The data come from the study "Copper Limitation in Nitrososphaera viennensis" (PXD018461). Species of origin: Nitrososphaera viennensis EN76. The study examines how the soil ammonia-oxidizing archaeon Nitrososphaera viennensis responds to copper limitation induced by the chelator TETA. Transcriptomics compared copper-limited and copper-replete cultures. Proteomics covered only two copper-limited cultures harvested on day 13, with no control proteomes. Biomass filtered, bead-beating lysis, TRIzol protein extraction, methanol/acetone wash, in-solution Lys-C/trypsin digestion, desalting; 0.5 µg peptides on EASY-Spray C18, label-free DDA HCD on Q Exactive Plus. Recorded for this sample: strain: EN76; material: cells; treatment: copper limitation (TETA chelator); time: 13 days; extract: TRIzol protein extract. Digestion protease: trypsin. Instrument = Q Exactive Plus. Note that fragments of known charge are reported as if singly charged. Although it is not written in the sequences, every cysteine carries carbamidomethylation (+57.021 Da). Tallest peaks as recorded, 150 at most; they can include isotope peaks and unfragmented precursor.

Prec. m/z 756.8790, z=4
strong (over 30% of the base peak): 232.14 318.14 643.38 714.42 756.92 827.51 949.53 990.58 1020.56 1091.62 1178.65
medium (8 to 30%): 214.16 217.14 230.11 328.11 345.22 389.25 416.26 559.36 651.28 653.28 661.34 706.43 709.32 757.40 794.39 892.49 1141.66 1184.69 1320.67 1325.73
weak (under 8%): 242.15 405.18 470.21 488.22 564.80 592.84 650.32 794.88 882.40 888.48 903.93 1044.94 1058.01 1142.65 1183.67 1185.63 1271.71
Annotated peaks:
389.25  y4
559.36  y6 +GI
706.43  y7 +F
892.49  y8 +W
949.53  y9 +G
1020.56  y10 +A
1320.67  y13 +GNE
230.11  b2 +QT
328.11  b3-NH3
653.28  b12-NH3++
709.32  b13-H2O++
794.39  b15-H2O++
794.88  b15-NH3++
1058.01  b21-H2O++
Putative IDs:
#1 QTDAGEMTRFNALVAVGNEAGWFGIGKGK, 90%
Modifications: none | Monoisotopic mass: 3023.4923 Da | Precursor mass error: -1.8 ppm | Share of listed intensity explained: 22% | Backbone bonds with an ion: 8 of 28 | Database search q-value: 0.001 | Order not fixed by the main ion series: Q1-T2, D3-V16, G17-E19, G24-I25, G26-K29